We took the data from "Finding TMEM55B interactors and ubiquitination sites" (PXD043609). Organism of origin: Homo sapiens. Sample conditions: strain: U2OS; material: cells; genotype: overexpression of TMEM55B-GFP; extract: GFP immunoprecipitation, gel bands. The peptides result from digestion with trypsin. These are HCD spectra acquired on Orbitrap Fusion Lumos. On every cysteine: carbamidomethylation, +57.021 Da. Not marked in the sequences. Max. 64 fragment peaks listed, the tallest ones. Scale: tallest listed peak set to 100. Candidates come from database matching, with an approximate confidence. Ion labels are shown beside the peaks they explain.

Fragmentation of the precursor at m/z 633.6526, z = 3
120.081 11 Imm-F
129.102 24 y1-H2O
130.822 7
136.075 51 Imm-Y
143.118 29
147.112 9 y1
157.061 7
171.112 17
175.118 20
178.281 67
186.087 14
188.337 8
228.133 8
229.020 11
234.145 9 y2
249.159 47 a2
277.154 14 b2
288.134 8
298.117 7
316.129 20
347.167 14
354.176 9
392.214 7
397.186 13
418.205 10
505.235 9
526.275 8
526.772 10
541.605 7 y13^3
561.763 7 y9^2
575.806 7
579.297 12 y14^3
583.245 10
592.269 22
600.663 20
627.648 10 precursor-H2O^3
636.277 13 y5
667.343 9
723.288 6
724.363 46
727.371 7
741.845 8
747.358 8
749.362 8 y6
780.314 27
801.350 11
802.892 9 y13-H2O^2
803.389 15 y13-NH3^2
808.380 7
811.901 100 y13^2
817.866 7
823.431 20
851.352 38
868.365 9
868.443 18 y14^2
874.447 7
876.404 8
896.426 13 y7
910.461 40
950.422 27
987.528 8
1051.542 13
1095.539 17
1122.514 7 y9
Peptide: YLTDRKPEFINCQSK [0.99]
Calculated mass: 1897.9356 Da
Precursor error: +0.2 ppm
Intensity explained: 36%
Bonds covered: 8 of 14
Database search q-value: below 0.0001
From protein: Syntaxin-binding protein 6 (STXBP6, Q8NFX7)
Position in protein: 133-147
Protein's organism: Homo sapiens
Observed mass: 1897.936 Da